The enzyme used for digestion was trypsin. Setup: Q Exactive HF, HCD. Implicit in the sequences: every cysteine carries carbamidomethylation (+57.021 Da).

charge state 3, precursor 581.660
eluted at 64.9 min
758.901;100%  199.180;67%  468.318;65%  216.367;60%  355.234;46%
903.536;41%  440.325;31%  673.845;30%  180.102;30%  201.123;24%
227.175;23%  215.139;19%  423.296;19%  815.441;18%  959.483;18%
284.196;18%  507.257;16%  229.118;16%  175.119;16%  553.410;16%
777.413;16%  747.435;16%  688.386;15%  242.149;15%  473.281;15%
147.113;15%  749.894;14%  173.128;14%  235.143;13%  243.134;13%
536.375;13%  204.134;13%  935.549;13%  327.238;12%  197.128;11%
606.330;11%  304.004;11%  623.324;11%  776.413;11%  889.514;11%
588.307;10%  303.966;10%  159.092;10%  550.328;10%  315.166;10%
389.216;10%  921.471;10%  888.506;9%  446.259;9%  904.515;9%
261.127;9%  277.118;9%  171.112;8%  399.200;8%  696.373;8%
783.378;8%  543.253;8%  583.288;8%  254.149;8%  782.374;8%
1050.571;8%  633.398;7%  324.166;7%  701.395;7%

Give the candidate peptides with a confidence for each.
1. LIGLTGTKEEIDQVAR (confident, 99%)

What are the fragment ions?
175.119 (y1+), 199.180 (a2+), 227.175 (b2+), 284.196 (b3+), 473.281 (y4+), 588.307 (y5+), 623.324 (y11++), 673.845 (y12++), 701.395 (y6+), 749.894 (y14-H2O++), 758.901 (y14++), 776.413 (b15-NH3++), 815.441 (y15++), 959.483 (y8+)
Probably mixed in: VSHVSTGGGASLELLEGK (3+, m/z 580.98): 147.113 (y1+), 204.134 (y2+), 324.166 (b3+), 446.259 (y4+), 688.386 (y6+), 782.374 (b9+), 888.506 (y8+)